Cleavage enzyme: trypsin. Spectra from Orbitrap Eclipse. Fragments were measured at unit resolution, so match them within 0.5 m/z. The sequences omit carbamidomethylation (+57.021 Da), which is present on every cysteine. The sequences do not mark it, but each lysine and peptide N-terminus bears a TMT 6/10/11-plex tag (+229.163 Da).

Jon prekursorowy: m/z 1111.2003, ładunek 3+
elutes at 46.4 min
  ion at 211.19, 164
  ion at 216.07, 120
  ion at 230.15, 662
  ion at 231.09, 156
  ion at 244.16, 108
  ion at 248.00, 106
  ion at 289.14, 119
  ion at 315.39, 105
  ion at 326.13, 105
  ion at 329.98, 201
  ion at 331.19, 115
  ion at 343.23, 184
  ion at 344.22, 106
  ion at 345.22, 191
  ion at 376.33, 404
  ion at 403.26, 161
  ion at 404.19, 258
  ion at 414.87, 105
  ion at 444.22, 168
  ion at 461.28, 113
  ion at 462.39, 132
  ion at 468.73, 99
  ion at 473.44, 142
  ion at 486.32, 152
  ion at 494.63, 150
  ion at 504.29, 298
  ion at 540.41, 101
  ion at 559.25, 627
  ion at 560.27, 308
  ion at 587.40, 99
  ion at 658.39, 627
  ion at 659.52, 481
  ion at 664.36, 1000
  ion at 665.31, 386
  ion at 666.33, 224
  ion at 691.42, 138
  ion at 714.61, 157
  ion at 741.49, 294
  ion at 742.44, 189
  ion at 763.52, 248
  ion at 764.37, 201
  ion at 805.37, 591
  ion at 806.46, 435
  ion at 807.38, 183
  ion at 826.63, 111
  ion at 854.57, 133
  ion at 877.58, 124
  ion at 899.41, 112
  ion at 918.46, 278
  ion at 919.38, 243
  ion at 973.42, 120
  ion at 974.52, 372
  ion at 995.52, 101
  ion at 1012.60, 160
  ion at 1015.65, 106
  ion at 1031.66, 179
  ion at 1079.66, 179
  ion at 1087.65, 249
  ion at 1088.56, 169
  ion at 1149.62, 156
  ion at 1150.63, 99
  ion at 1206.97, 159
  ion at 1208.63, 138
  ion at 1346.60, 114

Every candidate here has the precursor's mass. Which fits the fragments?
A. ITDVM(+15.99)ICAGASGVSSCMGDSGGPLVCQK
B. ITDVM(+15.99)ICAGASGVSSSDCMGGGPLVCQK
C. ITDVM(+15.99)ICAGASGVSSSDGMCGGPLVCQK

(A)
A count of matched b and y ions gives 16 for A, 14 for B and 14 for C.

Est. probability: 0.99
Ion assignments: 376.33 is y1 | 504.29 is y2 | 664.36 is y3 | 763.52 is y4 | 973.42 is y6 | 1087.65 is y8 | 1346.60 is y11 | 343.23 is b1 | 444.22 is b2 | 559.25 is b3 | 658.39 is b4 | 805.37 is b5 | 918.46 is b6 | 1149.62 is b8 | 1079.66 is b19 2+ | 486.32 is y2-H2O | 1012.60 is y7-H2O | 560.27 is b3 13C | 665.31 is y3 13C | 1088.56 is y8 13C | 1150.63 is b8 13C